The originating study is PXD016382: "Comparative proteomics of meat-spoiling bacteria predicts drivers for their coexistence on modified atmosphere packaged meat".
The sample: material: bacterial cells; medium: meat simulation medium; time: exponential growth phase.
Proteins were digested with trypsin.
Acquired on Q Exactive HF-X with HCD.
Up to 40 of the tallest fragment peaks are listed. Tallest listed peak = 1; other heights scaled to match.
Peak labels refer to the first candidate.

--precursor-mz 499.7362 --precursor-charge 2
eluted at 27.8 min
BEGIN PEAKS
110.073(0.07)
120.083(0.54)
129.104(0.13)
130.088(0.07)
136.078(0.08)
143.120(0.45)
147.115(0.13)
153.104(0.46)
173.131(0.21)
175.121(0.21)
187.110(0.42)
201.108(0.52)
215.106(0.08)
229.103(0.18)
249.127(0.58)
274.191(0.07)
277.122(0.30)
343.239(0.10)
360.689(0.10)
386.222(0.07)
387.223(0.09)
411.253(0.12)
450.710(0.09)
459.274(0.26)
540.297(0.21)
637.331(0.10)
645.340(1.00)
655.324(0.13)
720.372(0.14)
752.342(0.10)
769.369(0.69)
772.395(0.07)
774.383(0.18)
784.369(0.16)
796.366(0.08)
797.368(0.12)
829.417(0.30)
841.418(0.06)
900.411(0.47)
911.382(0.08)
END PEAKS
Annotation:
ion	m/z
y1-NH3	130.088
y1	147.115
a2	187.110
b2	215.106
y5	637.331
y6	784.369
Possible identities:
1. DVM(ox)ETM(ox)IK (90%)
Precursor error: +11.8 ppm
Intensity explained: 10%
Bonds covered: 3 of 7
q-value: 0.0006
Source protein: Glycerol kinase (glpK, A0AAW8RBP6)
Position in protein: 390-397
Taxon: Carnobacterium divergens
Neutral mass: 997.458 Da
Stretches of unproven order: D1-V2, E4-I7